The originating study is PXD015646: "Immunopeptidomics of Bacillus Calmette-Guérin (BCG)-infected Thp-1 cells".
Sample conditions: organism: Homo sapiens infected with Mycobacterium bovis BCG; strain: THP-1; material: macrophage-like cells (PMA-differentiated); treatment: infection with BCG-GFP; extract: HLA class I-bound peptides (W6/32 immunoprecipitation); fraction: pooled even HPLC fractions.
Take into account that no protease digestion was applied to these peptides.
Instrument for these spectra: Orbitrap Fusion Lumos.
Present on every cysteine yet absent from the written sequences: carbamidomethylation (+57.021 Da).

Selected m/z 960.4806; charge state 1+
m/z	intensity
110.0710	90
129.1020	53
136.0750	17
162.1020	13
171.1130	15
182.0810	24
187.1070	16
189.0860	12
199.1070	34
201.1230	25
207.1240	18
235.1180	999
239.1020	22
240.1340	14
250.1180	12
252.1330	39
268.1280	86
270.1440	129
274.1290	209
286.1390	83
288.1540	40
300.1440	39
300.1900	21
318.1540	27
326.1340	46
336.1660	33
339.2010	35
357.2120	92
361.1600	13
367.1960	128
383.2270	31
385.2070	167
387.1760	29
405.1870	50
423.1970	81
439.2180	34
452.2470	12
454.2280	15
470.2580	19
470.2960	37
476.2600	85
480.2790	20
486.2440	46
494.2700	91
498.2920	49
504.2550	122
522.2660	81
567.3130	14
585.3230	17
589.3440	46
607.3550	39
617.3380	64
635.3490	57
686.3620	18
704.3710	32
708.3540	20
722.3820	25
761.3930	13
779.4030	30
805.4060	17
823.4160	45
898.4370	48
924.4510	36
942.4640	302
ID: HPTSVISGY
ID confidence: confident, 99%
PTMs: none | Calculated mass: 959.4712 Da | Explained intensity: 75% | Backbone bonds with an ion: 8 of 8 | Protein match: T-complex protein 1 subunit alpha (TCP1, P17987) | Position in protein: 113-121 | Order not shown by the fragments: none
Assigned peaks: {"immonium H": 110.0710, "immonium Y": 136.0750, "int(PT-CO)": 171.1130, "y1": 182.0810, "int(SV)": 187.1070, "int(TS)": 189.0860, "int(PT)": 199.1070, "int(IS)": 201.1230, "a2": 207.1240, "b2": 235.1180, "y2": 239.1020, "int(PTS-H2O)": 268.1280, "int(TSV-H2O)": 270.1440, "int(PTS)": 286.1390, "int(TSV)": 288.1540, "int(SVI)": 300.1900, "y3": 326.1340, "b3": 336.1660, "int(VISG)": 357.2120, "int(PTSV)": 385.2070, "b4-H2O": 405.1870, "b4": 423.1970, "y4": 439.2180, "a5": 494.2700, "int(PTSVI)": 498.2920, "b5-H2O": 504.2550, "b5": 522.2660, "int(PTSVIS)": 585.3230, "a6": 607.3550, "b6-H2O": 617.3380, "b6": 635.3490, "b7-H2O": 704.3710, "y7-H2O": 708.3540, "b7": 722.3820, "b8-H2O": 761.3930, "b8": 779.4030, "y8-H2O": 805.4060, "y8": 823.4160, "p-H2O": 942.4640}